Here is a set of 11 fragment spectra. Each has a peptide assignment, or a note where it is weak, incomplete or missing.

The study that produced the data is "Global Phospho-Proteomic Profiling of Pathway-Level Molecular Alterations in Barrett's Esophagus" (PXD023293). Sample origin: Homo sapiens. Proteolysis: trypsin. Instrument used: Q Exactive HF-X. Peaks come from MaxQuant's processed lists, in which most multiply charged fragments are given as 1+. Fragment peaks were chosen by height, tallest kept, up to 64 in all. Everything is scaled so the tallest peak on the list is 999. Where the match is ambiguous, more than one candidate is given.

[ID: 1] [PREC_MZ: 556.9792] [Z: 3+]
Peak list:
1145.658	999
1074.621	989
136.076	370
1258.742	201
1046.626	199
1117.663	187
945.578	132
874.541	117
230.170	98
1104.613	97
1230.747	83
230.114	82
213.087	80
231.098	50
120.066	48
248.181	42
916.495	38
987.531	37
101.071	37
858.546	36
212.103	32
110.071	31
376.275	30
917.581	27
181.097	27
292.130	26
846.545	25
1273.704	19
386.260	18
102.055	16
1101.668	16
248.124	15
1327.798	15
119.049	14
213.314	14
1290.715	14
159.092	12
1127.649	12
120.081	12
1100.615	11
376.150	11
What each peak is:
120.066  y1 +T
248.124  y2 +Q
874.541  b4
945.578  b5 +A
1074.621  b6 +E
1145.658  b7 +A
1258.742  b8 +L
102.055  y1-H2O
230.114  y2-H2O
231.098  y2-NH3
1127.649  b7-H2O
846.545  a4
917.581  a5
1046.626  a6
1117.663  a7
1230.747  a8
292.130  YQ internal
101.071  imm(Q)
136.076  imm(Y)
230.170  intact tag
Candidate peptides:
1. [TMT6plex]-SK[TMT6plex]AEAEALYQT (confidence 0.99)
Elemental formula: C68[13C]8H123N15[15N]2O24
Monoisotopic mass: 1667.9136 Da
Mass error: +1.3 ppm
Cleavages seen: 7 of 10
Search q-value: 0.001
Cleavage: one end was not made by the enzyme

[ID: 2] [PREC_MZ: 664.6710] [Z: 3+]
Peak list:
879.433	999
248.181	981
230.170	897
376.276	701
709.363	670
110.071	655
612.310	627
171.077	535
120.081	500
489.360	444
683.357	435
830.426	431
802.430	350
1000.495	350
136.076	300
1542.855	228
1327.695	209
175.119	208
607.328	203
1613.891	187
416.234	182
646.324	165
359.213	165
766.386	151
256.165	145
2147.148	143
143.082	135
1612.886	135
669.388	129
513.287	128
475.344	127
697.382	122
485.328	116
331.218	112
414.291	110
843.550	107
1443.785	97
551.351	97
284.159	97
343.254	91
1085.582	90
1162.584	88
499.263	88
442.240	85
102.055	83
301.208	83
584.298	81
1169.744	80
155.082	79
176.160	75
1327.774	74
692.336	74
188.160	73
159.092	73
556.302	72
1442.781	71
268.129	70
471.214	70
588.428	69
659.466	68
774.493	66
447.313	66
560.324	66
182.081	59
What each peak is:
175.119  y1 +R
442.240  y4 +PP[Oxidation]G
499.263  y5 +G
612.310  y6 +P[Oxidation]
709.363  y7 +P
766.386  y8 +G
879.433  y9 +P[Oxidation]
1162.584  y12 +P[Oxidation]GL
359.213  b1 +[TMT6plex]-E
416.234  b2 +G
513.287  b3 +P
683.357  b5 +P[Oxidation]G
830.426  b6 +F
1000.495  b8 +P[Oxidation]G
692.336  y7-NH3
331.218  a1
802.430  a6
268.129  GPP[Oxidation] internal
284.159  P[Oxidation]GL internal
102.055  imm(E)
120.081  imm(F)
230.170  intact tag
Candidate peptides:
1. [TMT6plex]-EGPP[Oxidation]GFP[Oxidation]GLP[Oxidation]GPP[Oxidation]GPP[Oxidation]GR (confidence 0.70)
2. other (confidence 0.30)

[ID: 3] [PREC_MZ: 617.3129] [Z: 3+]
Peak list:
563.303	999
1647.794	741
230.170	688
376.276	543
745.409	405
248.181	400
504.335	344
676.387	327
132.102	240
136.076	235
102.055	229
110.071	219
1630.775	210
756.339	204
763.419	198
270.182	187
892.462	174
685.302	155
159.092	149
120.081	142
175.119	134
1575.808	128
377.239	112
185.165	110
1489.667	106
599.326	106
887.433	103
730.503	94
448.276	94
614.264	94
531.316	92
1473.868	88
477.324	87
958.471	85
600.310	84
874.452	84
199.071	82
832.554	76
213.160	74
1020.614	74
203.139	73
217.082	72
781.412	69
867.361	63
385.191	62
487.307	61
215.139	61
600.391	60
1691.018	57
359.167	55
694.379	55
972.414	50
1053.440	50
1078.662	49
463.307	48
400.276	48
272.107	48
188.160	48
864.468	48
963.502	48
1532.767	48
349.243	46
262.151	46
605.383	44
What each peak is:
132.102  y1 +L
203.139  y2 +A
887.433  y8
958.471  y9 +A
377.239  b1 +[TMT6plex]-F
448.276  b2 +A
563.303  b3 +D
676.387  b4 +L
763.419  b5 +S
892.462  b6 +E
963.502  b7 +A
1532.767  b12
1647.794  b13 +D
745.409  b5-H2O
874.452  b6-H2O
1630.775  b13-NH3
349.243  a1
864.468  a6
199.071  SE-H2O internal
217.082  SE internal
102.055  imm(E)
120.081  imm(F)
230.170  intact tag
Candidate peptides:
1. [TMT6plex]-FADLSEAANRNNDAL (confidence 0.99)
Elemental formula: C75[13C]4H125N22[15N]O28
Monoisotopic mass: 1848.9169 Da
Mass error: -0.0 ppm
Cleavages seen: 10 of 14
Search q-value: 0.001
Cleavage: one end was not made by the enzyme

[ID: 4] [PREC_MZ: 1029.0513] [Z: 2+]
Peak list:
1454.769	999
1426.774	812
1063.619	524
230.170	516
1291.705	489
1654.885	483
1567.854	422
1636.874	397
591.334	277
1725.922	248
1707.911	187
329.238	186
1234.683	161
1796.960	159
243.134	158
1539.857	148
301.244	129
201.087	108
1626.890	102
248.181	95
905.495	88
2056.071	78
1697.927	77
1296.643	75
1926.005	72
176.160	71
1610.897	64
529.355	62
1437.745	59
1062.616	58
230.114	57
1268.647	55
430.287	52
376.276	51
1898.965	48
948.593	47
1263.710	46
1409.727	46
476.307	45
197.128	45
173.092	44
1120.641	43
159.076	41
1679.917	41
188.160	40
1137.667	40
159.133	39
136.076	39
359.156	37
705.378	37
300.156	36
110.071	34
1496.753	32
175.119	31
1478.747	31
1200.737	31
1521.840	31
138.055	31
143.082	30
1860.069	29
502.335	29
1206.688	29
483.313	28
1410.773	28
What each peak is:
329.238  b1 +[TMT6plex]-V
476.307  b2 +F
591.334  b3 +D
948.593  b4 +K[TMT6plex]
1063.619  b5 +D
1120.641  b6 +G
1234.683  b7 +N
1291.705  b8 +G
1454.769  b9 +Y
1567.854  b10 +I
1654.885  b11 +S
1725.922  b12 +A
1796.960  b13 +A
1926.005  b14 +E
243.134  y2-H2O
1437.745  b9-NH3
1636.874  b11-H2O
1707.911  b12-H2O
301.244  a1
1206.688  a7
1263.710  a8
1426.774  a9
1539.857  a10
1626.890  a11
1697.927  a12
143.082  AA internal
159.076  SA internal
173.092  AE-CO internal
201.087  AE internal
230.114  SAA internal
359.156  SAAE internal
136.076  imm(Y)
230.170  intact tag
Candidate peptides:
1. [TMT6plex]-VFDK[TMT6plex]DGNGYISAAEL (confidence 0.99)
Elemental formula: C87[13C]8H147N19[15N]2O29
Monoisotopic mass: 2056.0883 Da
Mass error: -0.1 ppm
Cleavages seen: 14 of 14
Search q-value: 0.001
Cleavage: one end was not made by the enzyme

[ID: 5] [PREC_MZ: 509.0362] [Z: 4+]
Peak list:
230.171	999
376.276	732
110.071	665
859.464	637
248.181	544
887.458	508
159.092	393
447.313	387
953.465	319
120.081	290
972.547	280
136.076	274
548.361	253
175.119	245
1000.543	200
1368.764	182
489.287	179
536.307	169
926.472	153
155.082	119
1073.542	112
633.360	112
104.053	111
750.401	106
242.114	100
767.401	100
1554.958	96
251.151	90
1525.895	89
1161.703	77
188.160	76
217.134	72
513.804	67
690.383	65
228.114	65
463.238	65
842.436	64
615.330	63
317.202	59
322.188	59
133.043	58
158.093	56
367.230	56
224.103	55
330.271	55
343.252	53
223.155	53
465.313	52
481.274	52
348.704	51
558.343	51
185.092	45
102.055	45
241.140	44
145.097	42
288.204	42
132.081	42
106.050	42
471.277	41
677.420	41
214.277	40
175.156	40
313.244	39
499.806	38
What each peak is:
376.276  y1 +K[TMT6plex]
447.313  y2 +A
548.361  y3 +T
750.401  b4
887.458  b5 +H
1000.543  b6 +I
677.420  y4-H2O
633.360  y10-H2O++
859.464  a5
972.547  a6
224.103  PGS-H2O internal
242.114  PGS internal
110.071  imm(H)
120.081  imm(F)
136.076  imm(Y)
230.171  intact tag
Candidate peptides:
1. YNDK[TMT6plex]HIPGSPFTAK[TMT6plex] (confidence 0.90)
Elemental formula: C88[13C]8H147N21[15N]2O25
Monoisotopic mass: 2032.1148 Da
Mass error: +0.5 ppm
Cleavages seen: 6 of 13
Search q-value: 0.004

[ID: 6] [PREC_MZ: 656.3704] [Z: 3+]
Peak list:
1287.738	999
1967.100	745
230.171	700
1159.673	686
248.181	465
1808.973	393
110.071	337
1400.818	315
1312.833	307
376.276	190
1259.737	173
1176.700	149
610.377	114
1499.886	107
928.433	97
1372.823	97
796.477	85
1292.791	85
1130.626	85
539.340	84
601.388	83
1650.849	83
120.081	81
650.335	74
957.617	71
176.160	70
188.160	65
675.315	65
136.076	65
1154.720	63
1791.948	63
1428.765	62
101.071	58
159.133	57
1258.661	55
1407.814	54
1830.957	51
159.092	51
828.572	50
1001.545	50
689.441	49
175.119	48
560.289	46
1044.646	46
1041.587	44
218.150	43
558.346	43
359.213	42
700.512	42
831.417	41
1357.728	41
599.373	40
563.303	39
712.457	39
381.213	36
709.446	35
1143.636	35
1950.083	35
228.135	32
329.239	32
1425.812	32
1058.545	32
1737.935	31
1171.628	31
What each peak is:
376.276  y1 +K[TMT6plex]
539.340  y2 +Y
610.377  y3 +A
709.446  y4 +V
796.477  y5 +S
1292.791  y9
1407.814  y10 +D
560.289  b3 +[TMT6plex]-SNE
675.315  b4 +D
831.417  b5 +R
1058.545  b7 +NL
1171.628  b8 +L
1258.661  b9 +S
1357.728  b10 +V
1428.765  b11 +A
928.433  b6-NH3
1143.636  a8
1967.100  prec
136.076  imm(Y)
230.171  intact tag
Candidate peptides:
1. [TMT6plex]-SNEDRNLLSVAYK[TMT6plex] (confidence 0.90)
Elemental formula: C80[13C]8H145N21[15N]2O27
Monoisotopic mass: 1966.0889 Da
Mass error: +0.2 ppm
Cleavages seen: 9 of 12
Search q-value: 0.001
Cleavage: one end was not made by the enzyme

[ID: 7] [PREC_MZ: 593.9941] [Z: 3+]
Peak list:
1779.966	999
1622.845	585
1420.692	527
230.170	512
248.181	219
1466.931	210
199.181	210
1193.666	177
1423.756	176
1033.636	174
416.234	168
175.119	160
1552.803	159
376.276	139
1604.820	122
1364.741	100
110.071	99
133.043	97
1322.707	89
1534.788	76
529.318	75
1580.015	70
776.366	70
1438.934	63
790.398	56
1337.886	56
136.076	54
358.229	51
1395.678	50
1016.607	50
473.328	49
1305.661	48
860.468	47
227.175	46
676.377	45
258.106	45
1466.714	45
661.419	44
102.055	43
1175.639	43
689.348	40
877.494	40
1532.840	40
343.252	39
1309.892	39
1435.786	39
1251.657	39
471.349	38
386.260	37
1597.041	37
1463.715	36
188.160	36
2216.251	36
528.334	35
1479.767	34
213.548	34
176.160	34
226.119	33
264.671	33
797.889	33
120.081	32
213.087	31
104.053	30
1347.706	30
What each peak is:
175.119  y1 +R
661.419  y3 +K[TMT6plex]E
877.494  y5 +SE
1251.657  y8 +C[Carbamidomethyl]TL
1364.741  y9 +I
1479.767  y10 +D
416.234  b2 +[TMT6plex]-AD
529.318  b3 +I
689.348  b4 +C[Carbamidomethyl]
790.398  b5 +T
860.468  y5-NH3
1347.706  y9-NH3
1779.966  prec
102.055  imm(E)
133.043  imm(C(cam))
230.170  intact tag
Candidate peptides:
1. [TMT6plex]-ADIC[Carbamidomethyl]TLSEK[TMT6plex]ER (confidence 0.90)
Elemental formula: C69[13C]8H132N18[15N]2O25S
Monoisotopic mass: 1778.9602 Da
Mass error: +0.1 ppm
Cleavages seen: 8 of 10
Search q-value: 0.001
Cleavage: one end was not made by the enzyme

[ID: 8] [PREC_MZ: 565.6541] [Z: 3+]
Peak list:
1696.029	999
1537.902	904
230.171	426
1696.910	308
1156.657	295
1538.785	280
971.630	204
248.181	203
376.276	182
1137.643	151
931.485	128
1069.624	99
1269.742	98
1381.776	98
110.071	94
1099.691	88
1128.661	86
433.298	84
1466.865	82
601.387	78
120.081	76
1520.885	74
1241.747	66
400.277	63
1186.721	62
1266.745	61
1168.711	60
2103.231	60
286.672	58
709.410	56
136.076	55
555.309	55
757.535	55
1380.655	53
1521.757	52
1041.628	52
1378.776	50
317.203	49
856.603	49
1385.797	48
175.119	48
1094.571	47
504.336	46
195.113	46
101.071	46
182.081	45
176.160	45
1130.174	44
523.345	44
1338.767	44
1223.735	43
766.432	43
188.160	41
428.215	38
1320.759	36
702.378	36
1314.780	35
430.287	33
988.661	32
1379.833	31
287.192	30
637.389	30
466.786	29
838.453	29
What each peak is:
182.081  y1 +Y
757.535  b3 +[TMT6plex]-K[TMT6plex]GI
856.603  b4 +V
971.630  b5 +D
1099.691  b6 +Q
1186.721  b7 +S
1314.780  b8 +Q
1168.711  b7-H2O
101.071  imm(Q)
136.076  imm(Y)
230.171  intact tag
Candidate peptides:
1. [TMT6plex]-K[TMT6plex]GIVDQSQQAY (confidence 0.90)
Elemental formula: C69[13C]8H125N17[15N]2O23
Monoisotopic mass: 1693.9405 Da
Mass error: -0.0 ppm
Cleavages seen: 7 of 10
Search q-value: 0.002
Cleavage: one end was not made by the enzyme

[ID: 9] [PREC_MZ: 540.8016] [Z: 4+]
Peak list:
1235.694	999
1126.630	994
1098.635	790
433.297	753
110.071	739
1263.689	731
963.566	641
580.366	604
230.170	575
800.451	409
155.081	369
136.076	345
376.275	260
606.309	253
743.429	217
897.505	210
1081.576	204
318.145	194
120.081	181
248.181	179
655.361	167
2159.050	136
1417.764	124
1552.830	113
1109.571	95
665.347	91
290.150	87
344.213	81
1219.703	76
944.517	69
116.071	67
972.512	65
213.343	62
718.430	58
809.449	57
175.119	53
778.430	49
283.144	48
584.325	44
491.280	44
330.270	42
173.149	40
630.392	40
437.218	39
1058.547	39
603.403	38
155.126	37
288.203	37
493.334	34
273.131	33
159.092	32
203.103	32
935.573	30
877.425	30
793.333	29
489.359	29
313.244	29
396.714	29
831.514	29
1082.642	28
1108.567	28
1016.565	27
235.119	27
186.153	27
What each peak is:
376.275  y1 +K[TMT6plex]
433.297  y2 +G
580.366  y3 +F
743.429  y4 +Y
800.451  y5 +G
897.505  y6 +P
344.213  b1 +[TMT6plex]-N
491.280  b2 +F
606.309  b3 +D
963.566  b4 +K[TMT6plex]
1126.630  b5 +Y
1263.689  b6 +H
1417.764  b8 +PG
935.573  a4
1098.635  a5
1235.694  a6
155.081  PG internal
235.119  HP internal
318.145  PGY internal
110.071  imm(H)
120.081  imm(F)
136.076  imm(Y)
230.170  intact tag
Candidate peptides:
1. [TMT6plex]-NFDK[TMT6plex]YHPGYFGK[TMT6plex] (confidence 0.99)
Elemental formula: C95[13C]12H153N20[15N]3O24
Monoisotopic mass: 2159.1772 Da
Mass error: +0.0 ppm
Cleavages seen: 11 of 11
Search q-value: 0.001
Cleavage: one end was not made by the enzyme

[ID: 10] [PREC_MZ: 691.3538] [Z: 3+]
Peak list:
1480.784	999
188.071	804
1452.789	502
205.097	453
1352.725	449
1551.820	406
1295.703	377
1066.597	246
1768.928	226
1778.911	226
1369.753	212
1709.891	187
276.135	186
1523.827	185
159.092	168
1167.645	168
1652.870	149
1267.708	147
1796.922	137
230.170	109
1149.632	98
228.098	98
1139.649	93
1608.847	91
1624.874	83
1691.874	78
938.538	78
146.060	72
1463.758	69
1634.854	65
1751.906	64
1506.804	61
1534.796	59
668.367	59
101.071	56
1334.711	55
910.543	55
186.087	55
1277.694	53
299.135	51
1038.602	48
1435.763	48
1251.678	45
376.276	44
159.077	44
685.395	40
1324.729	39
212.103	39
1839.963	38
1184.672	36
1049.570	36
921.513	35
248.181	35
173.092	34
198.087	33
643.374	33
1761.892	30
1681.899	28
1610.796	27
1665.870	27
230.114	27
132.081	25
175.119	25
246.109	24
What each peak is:
205.097  y1 +W
276.135  y2 +A
685.395  b4
938.538  b7 +PGV
1066.597  b8 +Q
1167.645  b9 +T
1295.703  b10 +Q
1352.725  b11 +G
1480.784  b12 +Q
1551.820  b13 +A
1652.870  b14 +T
1709.891  b15 +G
1796.922  b16 +S
668.367  b4-NH3
921.513  b7-NH3
1049.570  b8-NH3
1149.632  b9-H2O
1277.694  b10-H2O
1334.711  b11-H2O
1463.758  b12-NH3
1534.796  b13-NH3
1634.854  b14-H2O
1691.874  b15-H2O
1778.911  b16-H2O
910.543  a7
1038.602  a8
1139.649  a9
1267.708  a10
1324.729  a11
1452.789  a12
1523.827  a13
1624.874  a14
1681.899  a15
1768.928  a16
159.077  TG internal
173.092  AT internal
186.087  QG internal
212.103  QT-H2O internal
228.098  TGS-H2O internal
230.114  QT internal
246.109  TGS internal
101.071  imm(Q)
159.092  imm(W)
230.170  intact tag
Candidate peptides:
1. [TMT6plex]-GQNRPGVQTQGQATGSAW (confidence 0.99)
Elemental formula: C84[13C]4H139N28[15N]O29
Monoisotopic mass: 2071.0398 Da
Mass error: -0.1 ppm
Cleavages seen: 12 of 17
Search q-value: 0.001
Cleavage: one end was not made by the enzyme

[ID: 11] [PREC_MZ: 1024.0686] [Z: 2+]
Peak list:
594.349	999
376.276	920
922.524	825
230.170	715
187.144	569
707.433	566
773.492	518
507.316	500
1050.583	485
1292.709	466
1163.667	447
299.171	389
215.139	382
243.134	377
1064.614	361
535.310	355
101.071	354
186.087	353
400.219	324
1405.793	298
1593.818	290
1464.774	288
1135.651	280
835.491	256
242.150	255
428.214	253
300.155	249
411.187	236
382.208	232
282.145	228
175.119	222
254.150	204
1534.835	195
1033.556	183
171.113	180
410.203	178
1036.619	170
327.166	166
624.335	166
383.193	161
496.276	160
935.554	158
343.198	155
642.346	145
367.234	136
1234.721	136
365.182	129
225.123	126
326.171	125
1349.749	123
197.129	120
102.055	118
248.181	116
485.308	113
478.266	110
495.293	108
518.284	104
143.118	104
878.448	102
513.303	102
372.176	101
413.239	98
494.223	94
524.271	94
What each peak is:
376.276  y1 +K[TMT6plex]
507.316  y2 +M
594.349  y3 +S
707.433  y4 +L
835.491  y5 +Q
922.524  y6 +S
1050.583  y7 +Q
1163.667  y8 +L
1292.709  y9 +E
1405.793  y10 +I
1534.835  y11 +E
215.139  b2 +TL
343.198  b3 +Q
400.219  b4 +G
513.303  b5 +L
642.346  b6 +E
1033.556  y7-NH3
197.129  b2-H2O
326.171  b3-NH3
382.208  b4-H2O
383.193  b4-NH3
495.293  b5-H2O
496.276  b5-NH3
624.335  b6-H2O
187.144  a2
485.308  a5
143.118  GL-CO internal
171.113  GL internal
186.087  QG internal
225.123  LE-H2O internal
242.150  LQ internal
243.134  LE internal
282.145  GLE-H2O internal
299.171  LQG internal
300.155  GLE internal
372.176  EIE internal
413.239  GLEI internal
428.214  QGLE internal
101.071  imm(Q)
102.055  imm(E)
230.170  intact tag
Candidate peptides:
1. TLQGLEIELQSQLSMK[TMT6plex] (confidence 0.85)
2. TIQGLEIELQSQLSMK[TMT6plex] (confidence 0.15)
I/L variants: identical fragment masses.
Elemental formula: C86[13C]4H156N21[15N]O29S
Monoisotopic mass: 2046.1234 Da
Mass error: -0.4 ppm
Cleavages seen: 14 of 15
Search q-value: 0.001